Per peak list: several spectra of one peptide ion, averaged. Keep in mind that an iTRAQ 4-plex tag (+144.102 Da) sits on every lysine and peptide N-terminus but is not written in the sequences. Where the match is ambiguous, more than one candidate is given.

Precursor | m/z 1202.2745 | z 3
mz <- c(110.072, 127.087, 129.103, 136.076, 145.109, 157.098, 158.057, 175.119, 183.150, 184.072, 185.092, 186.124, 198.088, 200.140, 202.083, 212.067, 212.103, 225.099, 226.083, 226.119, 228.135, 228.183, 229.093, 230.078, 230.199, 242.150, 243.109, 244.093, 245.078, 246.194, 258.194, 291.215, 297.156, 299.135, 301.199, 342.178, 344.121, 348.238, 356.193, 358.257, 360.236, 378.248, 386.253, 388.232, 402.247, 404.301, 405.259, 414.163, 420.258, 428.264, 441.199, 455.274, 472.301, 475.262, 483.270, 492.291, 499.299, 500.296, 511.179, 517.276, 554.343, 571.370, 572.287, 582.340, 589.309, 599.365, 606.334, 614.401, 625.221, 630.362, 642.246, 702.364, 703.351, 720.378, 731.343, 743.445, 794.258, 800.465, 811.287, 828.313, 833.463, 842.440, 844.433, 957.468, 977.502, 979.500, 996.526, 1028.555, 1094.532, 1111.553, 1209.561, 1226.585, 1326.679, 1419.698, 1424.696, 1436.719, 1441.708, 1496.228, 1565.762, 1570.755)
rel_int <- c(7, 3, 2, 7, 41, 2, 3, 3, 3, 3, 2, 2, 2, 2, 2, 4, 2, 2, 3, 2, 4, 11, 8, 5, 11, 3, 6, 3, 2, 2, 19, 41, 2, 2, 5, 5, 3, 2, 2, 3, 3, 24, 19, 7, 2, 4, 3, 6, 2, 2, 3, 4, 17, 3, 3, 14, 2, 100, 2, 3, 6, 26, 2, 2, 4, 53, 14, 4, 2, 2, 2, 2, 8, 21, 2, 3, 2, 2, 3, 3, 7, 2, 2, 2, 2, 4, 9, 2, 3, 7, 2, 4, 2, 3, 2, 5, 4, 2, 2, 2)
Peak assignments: y1 +K 291.22 | y2 +S 378.25 | y3 +N 492.29 | y4 +N 606.33 | y5 +N 720.38 | y6 +I 833.46 | y7 +Y 996.53 | y8 +D 1111.55 | y9 +D 1226.59 | y11 +PI 1436.72 | y12 +E 1565.76 | b1 +L 258.19 | b2 +Q 386.25 | b3 +N 500.30 | b4 +V 599.37 | y2-H2O 360.24 | y3-NH3 475.26 | y4-NH3 589.31 | y5-H2O 702.36 | y5-NH3 703.35 | y7-NH3 979.50 | y8-NH3 1094.53 | y9-NH3 1209.56 | y11-NH3 1419.70 | b3-NH3 483.27 | b4-NH3 582.34 | a1 230.20 | a2 358.26 | a3 472.30 | a4 571.37 | int PS-CO 157.10 | int SN-H2O 184.07 | int PS 185.09 | int IN-CO 200.14 | int SN 202.08 | int IN 228.14 | int NN 229.09 | int ND 230.08 | int QN 243.11 | int DE 245.08 | int PSN 299.14 | int QNV 342.18 | int NDN 344.12 | int KD 388.23 | int PSND 414.16 | int PIDD 441.20 | int KDE 517.28 | int LLKD 614.40 | int LKDE 630.36 | int PSNDNN 642.25 | imm. Y 136.08 | whole tag 145.11
Putative peptide: LQNVPSNDNNGELLKDEPIDDYINNNSK, probability 99%
Modifications: only the fixed ones
Theoretical neutral mass: 3603.8018 Da
Bonds covered: 15 of 27
Stretches of unproven order: P5-D16, P18-I19

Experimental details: This sample is of Plasmodium falciparum origin. Dissociation method: HCD.